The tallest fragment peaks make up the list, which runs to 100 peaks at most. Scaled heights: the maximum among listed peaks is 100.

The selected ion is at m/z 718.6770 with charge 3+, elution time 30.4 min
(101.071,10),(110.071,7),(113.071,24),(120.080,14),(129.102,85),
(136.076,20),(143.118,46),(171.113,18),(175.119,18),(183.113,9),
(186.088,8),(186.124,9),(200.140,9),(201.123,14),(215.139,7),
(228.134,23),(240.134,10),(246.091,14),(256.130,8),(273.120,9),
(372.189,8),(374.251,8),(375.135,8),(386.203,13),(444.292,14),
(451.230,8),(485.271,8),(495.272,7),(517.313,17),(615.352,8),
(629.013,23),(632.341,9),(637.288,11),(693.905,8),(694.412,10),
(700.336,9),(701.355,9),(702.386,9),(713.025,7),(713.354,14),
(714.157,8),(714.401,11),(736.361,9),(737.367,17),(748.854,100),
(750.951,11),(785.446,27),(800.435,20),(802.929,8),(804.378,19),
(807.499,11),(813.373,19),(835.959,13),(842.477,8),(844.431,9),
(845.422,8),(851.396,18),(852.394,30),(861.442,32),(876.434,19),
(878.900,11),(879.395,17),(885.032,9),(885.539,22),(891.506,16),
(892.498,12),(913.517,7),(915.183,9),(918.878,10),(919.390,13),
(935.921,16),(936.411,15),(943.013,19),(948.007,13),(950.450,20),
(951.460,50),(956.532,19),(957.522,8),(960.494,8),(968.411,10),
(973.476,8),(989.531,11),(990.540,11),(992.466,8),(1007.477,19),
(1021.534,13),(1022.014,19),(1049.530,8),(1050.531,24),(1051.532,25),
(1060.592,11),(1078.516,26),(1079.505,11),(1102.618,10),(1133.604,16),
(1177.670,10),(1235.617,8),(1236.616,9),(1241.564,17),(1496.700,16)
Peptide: GILNMEPSAYAMC[Propionamide]QAEARK (very likely)
Precursor mass error: +1.1 ppm
Intensity explained: 34%
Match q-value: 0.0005
Protein: ATP-dependent Clp protease ATP-binding subunit ClpX (clpX, B2UQZ1)
Residues: 60-78
Protein's organism: Akkermansia muciniphila
Order not fixed by the main ion series: G1-I2, S8-A9, Q14-E16, A17-K19
Fragment annotation:
101.071	imm(Q)
129.102	y1-18
136.076	imm(Y)
143.118	a2
171.113	b2
256.130	int(PSA)
374.251	y3
375.135	int(NME)
700.336	y12^2
702.386	y6
737.367	b7-18
748.854	y13^2
804.378	y14-18^2
813.373	y14^2
876.434	y7
878.900	y15^2
879.395	y15^2 iso1
935.921	y16^2
992.466	y17^2
1007.477	y8
1078.516	y9
1241.564	y10
1496.700	y13

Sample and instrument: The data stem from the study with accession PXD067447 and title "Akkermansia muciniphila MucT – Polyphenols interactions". Taxon: Akkermansia muciniphila ATCC BAA-835. The sample: strain: MucT (ATCC BAA-835); material: cells; medium: basal medium; treatment: vehicle control; time: 12 h. Proteins were cut into peptides with trypsin. For these measurements the instrument was Orbitrap Exploris 480 and fragmentation was done by HCD.